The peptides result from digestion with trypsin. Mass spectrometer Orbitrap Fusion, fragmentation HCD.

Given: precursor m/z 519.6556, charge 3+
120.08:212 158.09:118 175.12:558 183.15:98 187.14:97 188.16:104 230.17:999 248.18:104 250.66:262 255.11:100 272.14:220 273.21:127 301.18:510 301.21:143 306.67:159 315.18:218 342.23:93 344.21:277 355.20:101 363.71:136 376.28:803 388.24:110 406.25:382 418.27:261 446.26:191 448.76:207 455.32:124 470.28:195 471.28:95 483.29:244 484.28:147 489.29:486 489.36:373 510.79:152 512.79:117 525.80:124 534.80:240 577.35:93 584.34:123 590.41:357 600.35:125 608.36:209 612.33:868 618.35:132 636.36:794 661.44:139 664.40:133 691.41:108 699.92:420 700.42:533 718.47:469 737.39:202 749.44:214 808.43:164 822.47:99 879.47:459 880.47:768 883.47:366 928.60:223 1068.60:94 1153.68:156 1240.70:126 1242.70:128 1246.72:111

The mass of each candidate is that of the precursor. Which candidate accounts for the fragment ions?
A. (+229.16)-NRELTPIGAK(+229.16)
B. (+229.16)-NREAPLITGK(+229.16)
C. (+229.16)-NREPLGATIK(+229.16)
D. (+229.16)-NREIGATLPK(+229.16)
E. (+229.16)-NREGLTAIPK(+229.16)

Option C: (+229.16)-NREPLGATIK(+229.16). Ion matches (b and y): 5 for A, 5 for B, 14 for C, 5 for D and 5 for E.

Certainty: near certain, 99%
Interpreted peaks:
230.17	tag ion
250.66	b2^2
306.67	b3-17^2
315.18	b3^2
344.21	b1
355.20	b4-17^2
363.71	b4^2
376.28	y1
448.76	b6^2
483.29	b2-17
484.28	b7^2
489.36	y2
525.80	b8-18^2
534.80	b8^2
590.41	y3
612.33	b3-17
661.44	y4
718.47	y5
822.47	b5-17
928.60	y7
1068.60	b8